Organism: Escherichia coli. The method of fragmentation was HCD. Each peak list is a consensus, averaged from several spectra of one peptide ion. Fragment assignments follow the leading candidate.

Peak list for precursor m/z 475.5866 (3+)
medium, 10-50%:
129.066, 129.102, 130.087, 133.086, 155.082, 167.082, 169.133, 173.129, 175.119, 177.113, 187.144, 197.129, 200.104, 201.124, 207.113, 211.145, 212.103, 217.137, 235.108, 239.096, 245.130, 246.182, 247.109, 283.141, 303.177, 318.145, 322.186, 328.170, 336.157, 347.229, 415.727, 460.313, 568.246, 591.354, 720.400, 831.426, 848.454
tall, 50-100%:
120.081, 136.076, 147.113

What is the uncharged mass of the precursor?
Multiplying (m/z − 1.00728) by 3 gives a neutral mass of 1423.738 Da.

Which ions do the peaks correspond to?
147.113 y1 | 246.182 y2 | 347.229 y3 | 460.313 y4 | 591.354 y5 | 720.400 y6 | 848.454 y7 | 129.066 b2 | 200.104 b3 | 129.102 y1-H2O | 130.087 y1-NH3 | 831.426 y7-NH3 | 415.727 y7-H2O^2+ | 173.129 int. TV-CO | 201.124 int. TV | 207.113 int. AY-CO | 217.137 int. ML-CO | 235.108 int. AY | 245.130 int. ML | 318.145 int. AYT-H2O | 336.157 int. AYT | 136.076 imm(Y)

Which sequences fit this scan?
GAAYTLQEMLTVK
Confidence: 99%

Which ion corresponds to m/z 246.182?
m/z 246.182 is y2: the last 2 residues (VK), charge 1+.

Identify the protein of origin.
DNA-directed RNA polymerase subunit beta (rpoB, P0A8V2), residues 1282 to 1294.

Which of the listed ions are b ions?
b2 and b3.